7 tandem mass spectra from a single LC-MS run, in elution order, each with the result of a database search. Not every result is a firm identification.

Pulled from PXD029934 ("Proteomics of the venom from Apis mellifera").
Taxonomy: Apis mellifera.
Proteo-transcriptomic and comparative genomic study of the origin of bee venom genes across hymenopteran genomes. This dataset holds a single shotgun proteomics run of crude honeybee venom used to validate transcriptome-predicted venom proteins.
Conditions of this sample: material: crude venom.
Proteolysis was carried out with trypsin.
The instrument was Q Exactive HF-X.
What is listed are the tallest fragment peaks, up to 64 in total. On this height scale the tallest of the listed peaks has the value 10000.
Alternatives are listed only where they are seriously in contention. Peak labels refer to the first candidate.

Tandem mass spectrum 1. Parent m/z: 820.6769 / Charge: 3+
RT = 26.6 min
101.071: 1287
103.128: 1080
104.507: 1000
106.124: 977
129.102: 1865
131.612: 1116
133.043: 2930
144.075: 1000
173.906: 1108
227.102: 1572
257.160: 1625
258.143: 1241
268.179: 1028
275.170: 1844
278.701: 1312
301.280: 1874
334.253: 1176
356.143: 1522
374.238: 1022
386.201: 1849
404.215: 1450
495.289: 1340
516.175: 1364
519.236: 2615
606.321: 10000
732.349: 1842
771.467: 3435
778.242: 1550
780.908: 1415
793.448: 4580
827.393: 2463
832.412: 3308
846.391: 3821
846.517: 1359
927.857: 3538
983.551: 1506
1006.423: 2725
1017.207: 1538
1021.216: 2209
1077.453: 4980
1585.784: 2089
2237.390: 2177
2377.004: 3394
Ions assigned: 275.170 -> y2; 404.215 -> y3; 519.236 -> y4; 732.349 -> y6; 846.391 -> y7; 1006.423 -> y8; 1077.453 -> y9; 257.160 -> b2; 606.321 -> b5; 832.412 -> b7; 129.102 -> y1-H2O; 258.143 -> y2-NH3; 386.201 -> y3-H2O; 227.102 -> int(PE); 356.143 -> int(PEE); 516.175 -> int(PEEC(+57.02)); 101.071 -> imm(Q); 133.043 -> imm(C(cam))
Ranking:
1. KQSYVPEEC(+57.02)TC(+57.02)AC(+57.02)NNVDEQK at M+1 0.90
Formula: C98H155N29O39S3 | Bonds covered: 10 of 19 | Taxon: Apis mellifera | Order not shown by the fragments: K1-Q2, S3-V5, P6-E7, E8-C11, N15-V16, Q19-K20

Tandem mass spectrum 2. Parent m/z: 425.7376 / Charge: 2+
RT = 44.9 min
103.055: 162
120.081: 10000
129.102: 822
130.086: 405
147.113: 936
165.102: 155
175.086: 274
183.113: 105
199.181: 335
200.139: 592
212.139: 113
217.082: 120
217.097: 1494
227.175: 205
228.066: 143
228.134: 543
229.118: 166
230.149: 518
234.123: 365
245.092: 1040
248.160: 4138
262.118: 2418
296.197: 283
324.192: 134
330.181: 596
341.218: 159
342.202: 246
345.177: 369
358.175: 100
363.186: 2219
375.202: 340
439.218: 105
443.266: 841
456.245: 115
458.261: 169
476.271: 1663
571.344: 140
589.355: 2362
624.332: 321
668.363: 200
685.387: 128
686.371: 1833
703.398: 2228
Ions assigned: 147.113 -> y1; 248.160 -> y2; 363.186 -> y3; 476.271 -> y4; 589.355 -> y5; 703.398 -> y6; 262.118 -> b2; 375.202 -> b3; 129.102 -> y1-H2O; 130.086 -> y1-NH3; 230.149 -> y2-H2O; 345.177 -> y3-H2O; 458.261 -> y4-H2O; 571.344 -> y5-H2O; 685.387 -> y6-H2O; 686.371 -> y6-NH3; 245.092 -> b2-NH3; 358.175 -> b3-NH3; 234.123 -> a2; 199.181 -> int(LI-CO); 200.139 -> int(NL-CO); 217.082 -> int(DT); 227.175 -> int(LI); 228.134 -> int(NL); 229.118 -> int(ID); 341.218 -> int(NLI); 342.202 -> int(LID); 456.245 -> int(NLID); 120.081 -> imm(F)
Ranking:
1. FNLIDTK 0.99
Formula: C39H63N9O12 | Bonds covered: 6 of 6 | Order not shown by the fragments: none

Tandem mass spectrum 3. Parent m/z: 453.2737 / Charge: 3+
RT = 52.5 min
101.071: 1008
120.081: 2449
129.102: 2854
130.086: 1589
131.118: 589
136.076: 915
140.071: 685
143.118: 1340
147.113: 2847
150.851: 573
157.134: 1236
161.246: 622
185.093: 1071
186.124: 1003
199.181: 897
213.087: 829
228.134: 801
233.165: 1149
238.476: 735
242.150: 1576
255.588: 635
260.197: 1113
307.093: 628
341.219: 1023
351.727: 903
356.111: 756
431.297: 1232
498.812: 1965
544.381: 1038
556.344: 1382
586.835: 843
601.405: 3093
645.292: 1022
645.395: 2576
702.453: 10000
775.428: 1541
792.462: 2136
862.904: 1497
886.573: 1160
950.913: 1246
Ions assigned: 147.113 -> y1; 431.297 -> y3; 544.381 -> y4; 601.405 -> y5; 702.453 -> y6; 351.727 -> y6^2+; 886.573 -> y8; 129.102 -> y1-H2O; 130.086 -> y1-NH3; 498.812 -> y9-H2O^2+; 213.087 -> b2-H2O; 242.150 -> int(LQ); 101.071 -> imm(Q)
Ranking:
1. ETLQAITGLK(+57.02)VK 0.75

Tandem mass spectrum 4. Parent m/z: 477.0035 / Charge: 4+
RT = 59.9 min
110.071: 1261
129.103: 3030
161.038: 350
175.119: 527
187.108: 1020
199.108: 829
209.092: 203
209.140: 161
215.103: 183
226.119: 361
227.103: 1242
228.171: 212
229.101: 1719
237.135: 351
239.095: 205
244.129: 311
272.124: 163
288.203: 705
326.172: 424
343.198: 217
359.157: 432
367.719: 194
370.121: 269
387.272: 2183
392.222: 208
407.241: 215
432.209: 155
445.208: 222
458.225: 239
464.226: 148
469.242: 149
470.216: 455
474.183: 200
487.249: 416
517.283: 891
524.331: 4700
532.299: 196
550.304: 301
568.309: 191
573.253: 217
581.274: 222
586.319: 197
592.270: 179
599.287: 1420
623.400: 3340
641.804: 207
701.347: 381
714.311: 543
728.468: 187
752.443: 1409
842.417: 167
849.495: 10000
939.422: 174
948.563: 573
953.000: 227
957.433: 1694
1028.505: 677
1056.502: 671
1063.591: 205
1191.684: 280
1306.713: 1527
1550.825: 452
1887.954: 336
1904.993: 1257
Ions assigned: 175.119 -> y1; 288.203 -> y2; 387.272 -> y3; 524.331 -> y4; 623.400 -> y5; 752.443 -> y6; 849.495 -> y7; 948.563 -> y8; 1063.591 -> y9; 532.299 -> y9^2+; 1191.684 -> y10; 1306.713 -> y11; 517.283 -> y13^3+; 550.304 -> y14^3+; 599.287 -> b5; 714.311 -> b6; 957.433 -> b8; 1056.502 -> b9; 641.804 -> b11^2+; 367.719 -> y6-H2O^2+; 581.274 -> b5-H2O; 939.422 -> b8-H2O; 470.216 -> b8-H2O^2+; 229.101 -> a2; 1028.505 -> a9; 953.000 -> precursor^2+; 1904.993 -> precursor; 187.108 -> int(DV-CO); 199.108 -> int(PE-CO); 209.092 -> int(PE-H2O); 209.140 -> int(VH-CO); 215.103 -> int(DV); 227.103 -> int(PE); 228.171 -> int(VK); 237.135 -> int(VH); 244.129 -> int(KD); 326.172 -> int(VPE); 343.198 -> int(VKD); 359.157 -> int(KDD); 458.225 -> int(VKDD); 474.183 -> int(DDKD); 487.249 -> int(KDDK); 110.071 -> imm(H)
Ranking:
1. C(+39.99)IVKDDKDVPEVHVIR 0.70

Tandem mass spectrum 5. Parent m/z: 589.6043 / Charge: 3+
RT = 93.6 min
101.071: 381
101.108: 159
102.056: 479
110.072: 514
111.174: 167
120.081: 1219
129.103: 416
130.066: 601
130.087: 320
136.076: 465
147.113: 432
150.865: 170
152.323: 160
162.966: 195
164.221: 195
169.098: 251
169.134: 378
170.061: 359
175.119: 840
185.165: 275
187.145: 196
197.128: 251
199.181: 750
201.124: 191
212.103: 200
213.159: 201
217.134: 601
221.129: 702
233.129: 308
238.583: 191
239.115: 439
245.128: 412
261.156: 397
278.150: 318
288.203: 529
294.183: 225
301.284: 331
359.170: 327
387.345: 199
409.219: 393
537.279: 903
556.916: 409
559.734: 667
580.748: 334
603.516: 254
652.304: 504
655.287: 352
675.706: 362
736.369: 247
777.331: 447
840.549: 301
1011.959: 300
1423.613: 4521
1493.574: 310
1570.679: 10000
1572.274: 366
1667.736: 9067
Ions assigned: 175.119 -> y1; 409.219 -> y3; 537.279 -> y4; 652.304 -> y5; 655.287 -> y10^2+; 1423.613 -> y11; 1570.679 -> y12; 1667.736 -> y13; 197.128 -> b2; 777.331 -> y12-NH3^2+; 169.134 -> a2; 217.134 -> int(PF-CO); 245.128 -> int(PF); 359.170 -> int(PFN); 101.071 -> imm(Q); 102.056 -> imm(E); 120.081 -> imm(F); 136.076 -> imm(Y)
Ranking:
1. VPFNLEETYDQSFR and a sodium ion in place of a proton (+21.982 Da), position not fixed by the fragments 0.90

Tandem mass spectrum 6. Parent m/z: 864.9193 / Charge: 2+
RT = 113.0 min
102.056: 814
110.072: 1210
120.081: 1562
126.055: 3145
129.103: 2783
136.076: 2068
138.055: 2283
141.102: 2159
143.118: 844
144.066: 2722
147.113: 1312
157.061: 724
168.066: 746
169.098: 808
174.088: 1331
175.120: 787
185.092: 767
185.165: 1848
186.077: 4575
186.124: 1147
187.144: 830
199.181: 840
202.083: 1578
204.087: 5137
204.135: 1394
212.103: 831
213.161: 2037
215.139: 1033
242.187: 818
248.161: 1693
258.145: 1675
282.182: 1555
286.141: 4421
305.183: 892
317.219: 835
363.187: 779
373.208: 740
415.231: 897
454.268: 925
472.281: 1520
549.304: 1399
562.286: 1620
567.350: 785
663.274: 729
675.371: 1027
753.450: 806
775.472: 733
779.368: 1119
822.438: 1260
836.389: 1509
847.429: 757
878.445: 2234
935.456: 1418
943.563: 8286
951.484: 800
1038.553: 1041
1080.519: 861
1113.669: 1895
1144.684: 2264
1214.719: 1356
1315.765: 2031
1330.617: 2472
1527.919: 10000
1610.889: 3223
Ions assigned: 204.135 -> y1; 305.183 -> y2; 562.286 -> y4; 675.371 -> y5; 822.438 -> y6; 951.484 -> y7; 1080.519 -> y8; 1330.617 -> y10; 286.141 -> b3; 186.124 -> y1-H2O; 415.231 -> y3-H2O; 258.145 -> a3; 102.056 -> imm(E); 120.081 -> imm(F); 136.076 -> imm(Y)
Ranking:
1. DGLISYEEFLEQTK(+57.02) 0.50
2. DGLISYEEFLE(+57.02)QTK 0.15
Localization is not certain.

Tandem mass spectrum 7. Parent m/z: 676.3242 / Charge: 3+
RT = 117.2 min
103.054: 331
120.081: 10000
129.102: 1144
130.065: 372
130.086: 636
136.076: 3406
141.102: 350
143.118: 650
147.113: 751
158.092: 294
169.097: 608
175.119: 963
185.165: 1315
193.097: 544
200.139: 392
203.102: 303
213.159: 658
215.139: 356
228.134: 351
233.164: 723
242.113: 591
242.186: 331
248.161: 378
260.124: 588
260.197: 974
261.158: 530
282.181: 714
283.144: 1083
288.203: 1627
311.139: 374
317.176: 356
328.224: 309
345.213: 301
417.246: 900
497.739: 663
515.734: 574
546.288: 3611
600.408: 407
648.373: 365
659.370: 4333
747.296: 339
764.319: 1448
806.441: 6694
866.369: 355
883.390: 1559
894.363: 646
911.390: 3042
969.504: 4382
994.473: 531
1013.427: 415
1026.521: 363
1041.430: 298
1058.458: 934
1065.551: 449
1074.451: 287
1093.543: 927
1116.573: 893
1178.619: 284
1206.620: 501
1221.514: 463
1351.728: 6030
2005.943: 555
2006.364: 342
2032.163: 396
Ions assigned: 175.119 -> y1; 288.203 -> y2; 417.246 -> y3; 546.288 -> y4; 659.370 -> y5; 806.441 -> y6; 969.504 -> y7; 1116.573 -> y8; 764.319 -> b6; 911.390 -> b7; 1058.458 -> b8; 1221.514 -> b9; 158.092 -> y1-NH3; 747.296 -> b6-NH3; 894.363 -> b7-NH3; 1041.430 -> b8-NH3; 883.390 -> a7; 233.164 -> int(FI-CO); 261.158 -> int(FI); 283.144 -> int(FY-CO); 311.139 -> int(FY); 120.081 -> imm(F); 136.076 -> imm(Y)
Ranking:
1. FSDK(+57.02)DNFFYFIEEIR 0.20
2. (+57.02)-FSDKDNFFYFIEEIR 0.20
3. FSDKD(+57.02)NFFYFIEEIR 0.15
4. FSD(+57.02)KDNFFYFIEEIR 0.15
Localization is not certain.